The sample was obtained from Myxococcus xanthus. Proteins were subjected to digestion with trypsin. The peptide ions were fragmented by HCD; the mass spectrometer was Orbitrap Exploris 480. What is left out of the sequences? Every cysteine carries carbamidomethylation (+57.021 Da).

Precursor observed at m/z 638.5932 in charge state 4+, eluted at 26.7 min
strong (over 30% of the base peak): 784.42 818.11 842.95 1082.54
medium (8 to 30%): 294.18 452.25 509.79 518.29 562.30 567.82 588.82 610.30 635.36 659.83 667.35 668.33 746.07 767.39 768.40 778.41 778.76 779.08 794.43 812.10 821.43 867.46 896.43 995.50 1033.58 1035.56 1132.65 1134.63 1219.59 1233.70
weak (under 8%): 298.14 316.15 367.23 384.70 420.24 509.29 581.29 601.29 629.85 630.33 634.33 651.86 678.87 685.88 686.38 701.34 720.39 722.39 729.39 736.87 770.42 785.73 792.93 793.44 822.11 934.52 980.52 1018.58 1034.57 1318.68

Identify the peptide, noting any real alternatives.
* VTDAQRPVPGLVVHSVEVSEGTFK [confident]

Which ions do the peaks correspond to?
294.18 y2
298.14 b3-H2O
316.15 b3
367.23 internal VPGL
384.70 b7²⁺
452.25 y4
562.30 y16³⁺
567.82 b11²⁺
581.29 y5
601.29 y11-H2O²⁺
610.30 y11²⁺
634.33 parent-NH3⁴⁺
659.83 y12²⁺
668.33 y6
722.39 y20³⁺
746.07 y21³⁺
767.39 y7
768.40 b7
770.42 b15-NH3²⁺
784.42 y22³⁺
794.43 y15²⁺
818.11 y23³⁺
842.95 y16²⁺
867.46 b8
896.43 y8
995.50 y9
1082.54 y10
1134.63 b11
1219.59 y11
1233.70 b12
1318.68 y12

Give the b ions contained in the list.
b3, b7, b8, b11 and b12.

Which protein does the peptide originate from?
Alanine--tRNA ligase (alaS, Q1D084), residues 540 to 563.